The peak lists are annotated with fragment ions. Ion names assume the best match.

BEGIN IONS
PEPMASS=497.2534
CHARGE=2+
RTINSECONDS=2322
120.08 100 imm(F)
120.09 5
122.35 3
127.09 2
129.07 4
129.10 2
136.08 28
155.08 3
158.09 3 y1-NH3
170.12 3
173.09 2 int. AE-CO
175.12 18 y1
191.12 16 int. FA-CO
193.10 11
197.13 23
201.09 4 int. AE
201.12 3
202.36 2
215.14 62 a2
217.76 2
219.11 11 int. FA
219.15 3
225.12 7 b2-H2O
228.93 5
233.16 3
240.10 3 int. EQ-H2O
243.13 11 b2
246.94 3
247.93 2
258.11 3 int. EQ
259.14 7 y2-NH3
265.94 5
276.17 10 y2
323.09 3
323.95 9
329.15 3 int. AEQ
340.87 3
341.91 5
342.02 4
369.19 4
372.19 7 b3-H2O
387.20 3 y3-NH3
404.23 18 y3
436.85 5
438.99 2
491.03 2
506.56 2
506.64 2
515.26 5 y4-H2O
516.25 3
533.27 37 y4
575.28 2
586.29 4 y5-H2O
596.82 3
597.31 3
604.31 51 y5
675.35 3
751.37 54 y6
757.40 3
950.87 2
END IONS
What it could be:
* ELFAEQTR, 0.99
Backbone bonds with an ion: 6 of 7
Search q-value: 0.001
Neutral mass: 992.492 Da

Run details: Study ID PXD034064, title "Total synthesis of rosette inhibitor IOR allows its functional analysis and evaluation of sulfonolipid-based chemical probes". Digested with trypsin.